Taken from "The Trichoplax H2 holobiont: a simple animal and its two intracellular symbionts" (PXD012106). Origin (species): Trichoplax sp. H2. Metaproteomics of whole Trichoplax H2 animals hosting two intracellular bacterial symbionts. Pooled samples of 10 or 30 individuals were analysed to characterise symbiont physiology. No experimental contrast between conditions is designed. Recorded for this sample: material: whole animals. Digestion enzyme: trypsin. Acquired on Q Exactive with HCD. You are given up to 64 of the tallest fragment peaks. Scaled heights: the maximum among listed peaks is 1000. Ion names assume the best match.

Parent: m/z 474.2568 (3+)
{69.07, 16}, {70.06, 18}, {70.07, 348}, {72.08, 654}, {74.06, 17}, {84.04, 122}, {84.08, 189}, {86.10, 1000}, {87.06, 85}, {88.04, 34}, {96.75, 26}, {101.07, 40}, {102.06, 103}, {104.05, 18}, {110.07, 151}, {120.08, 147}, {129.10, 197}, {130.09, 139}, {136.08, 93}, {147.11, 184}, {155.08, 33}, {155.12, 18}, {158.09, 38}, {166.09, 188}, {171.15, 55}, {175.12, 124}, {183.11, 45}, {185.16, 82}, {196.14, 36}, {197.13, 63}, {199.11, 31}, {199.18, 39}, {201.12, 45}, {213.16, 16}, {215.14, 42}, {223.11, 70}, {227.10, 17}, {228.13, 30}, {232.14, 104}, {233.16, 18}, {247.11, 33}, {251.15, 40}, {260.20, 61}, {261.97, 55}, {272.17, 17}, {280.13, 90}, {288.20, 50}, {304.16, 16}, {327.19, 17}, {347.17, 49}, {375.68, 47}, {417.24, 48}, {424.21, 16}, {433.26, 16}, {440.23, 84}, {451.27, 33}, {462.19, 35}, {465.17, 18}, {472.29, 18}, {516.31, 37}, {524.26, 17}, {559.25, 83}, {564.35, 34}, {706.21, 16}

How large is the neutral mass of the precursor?
1419.749 Da, from (m/z − 1.00728) × 3.

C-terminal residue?
Residue: arginine (R).

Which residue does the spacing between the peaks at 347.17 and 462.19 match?
Spacing 115.02 -> aspartate (D), residue mass 115.03.

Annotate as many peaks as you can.
y1 +R 175.12
y2 +G 232.14
y3 +D 347.17
y4 +D 462.19
y5 +P 559.25
y5^2+ 280.13
b2 +IH 251.15
b4 +SI 451.27
b5 +I 564.35
y1-NH3 158.09
b4-H2O 433.26
imm. P 70.07
imm. L/I 86.10
imm. N 87.06
imm. D 88.04
imm. H 110.07

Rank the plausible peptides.
IHSIILNAPDDGR (0.99)